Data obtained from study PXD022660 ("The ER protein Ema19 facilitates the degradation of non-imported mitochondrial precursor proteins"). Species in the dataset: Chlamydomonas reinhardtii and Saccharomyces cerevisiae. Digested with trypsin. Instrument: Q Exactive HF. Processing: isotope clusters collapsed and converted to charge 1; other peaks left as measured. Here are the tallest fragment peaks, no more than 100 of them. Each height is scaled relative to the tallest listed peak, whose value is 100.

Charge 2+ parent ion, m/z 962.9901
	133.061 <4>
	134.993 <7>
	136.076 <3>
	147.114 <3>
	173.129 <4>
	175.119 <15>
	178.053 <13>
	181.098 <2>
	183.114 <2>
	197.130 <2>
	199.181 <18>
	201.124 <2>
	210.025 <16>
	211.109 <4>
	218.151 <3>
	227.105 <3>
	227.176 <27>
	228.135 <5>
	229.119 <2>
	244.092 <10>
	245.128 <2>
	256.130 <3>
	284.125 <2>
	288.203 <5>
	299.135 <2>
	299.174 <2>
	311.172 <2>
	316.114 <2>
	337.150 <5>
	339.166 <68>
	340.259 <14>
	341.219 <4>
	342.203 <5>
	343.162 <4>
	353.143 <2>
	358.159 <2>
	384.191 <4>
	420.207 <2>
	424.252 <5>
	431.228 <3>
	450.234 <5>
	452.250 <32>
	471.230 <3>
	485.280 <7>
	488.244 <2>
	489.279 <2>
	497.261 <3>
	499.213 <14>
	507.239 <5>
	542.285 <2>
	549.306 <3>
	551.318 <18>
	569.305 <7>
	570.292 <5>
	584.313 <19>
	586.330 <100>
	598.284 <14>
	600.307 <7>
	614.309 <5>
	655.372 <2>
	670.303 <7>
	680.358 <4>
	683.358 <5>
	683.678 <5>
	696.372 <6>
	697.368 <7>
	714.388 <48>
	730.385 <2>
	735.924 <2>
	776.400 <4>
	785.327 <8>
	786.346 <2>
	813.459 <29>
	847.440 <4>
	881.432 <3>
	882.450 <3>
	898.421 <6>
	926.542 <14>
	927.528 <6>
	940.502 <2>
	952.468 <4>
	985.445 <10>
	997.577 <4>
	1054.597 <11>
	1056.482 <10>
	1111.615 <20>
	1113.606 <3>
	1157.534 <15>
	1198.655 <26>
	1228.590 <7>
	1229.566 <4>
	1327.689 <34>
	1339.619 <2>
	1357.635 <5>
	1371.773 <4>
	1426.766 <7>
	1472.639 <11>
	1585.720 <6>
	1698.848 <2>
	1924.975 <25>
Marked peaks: [(147.114, "y1 +K"), (218.151, "y2 +A"), (420.207, "y4 +SD"), (507.239, "y5 +S"), (670.303, "y6 +Y"), (785.327, "y7 +D"), (898.421, "y8 +I"), (985.445, "y9 +S"), (1056.482, "y10 +A"), (1157.534, "y11 +T"), (1228.590, "y12 +A"), (1472.639, "y14 +DE"), (1585.720, "y15 +L"), (227.176, "b2 +II"), (340.259, "b3 +L"), (201.124, "y2-NH3"), (1339.619, "y13-H2O"), (199.181, "a2"), (1924.975, "parent"), (136.076, "imm(Y)")]
Sequences that fit: {"IILLDEATASIDYSSDAK": "99%"}
Mods: none | Chemical formula: C84H137N19O32 | Calculated mass: 1923.9677 Da | Precursor error: -1.1 ppm | Matched intensity: 20% | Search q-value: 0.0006 | From protein: ATP-dependent bile acid permease (YBT1, P32386) | Position in protein: 1559-1576 | Organism: Saccharomyces cerevisiae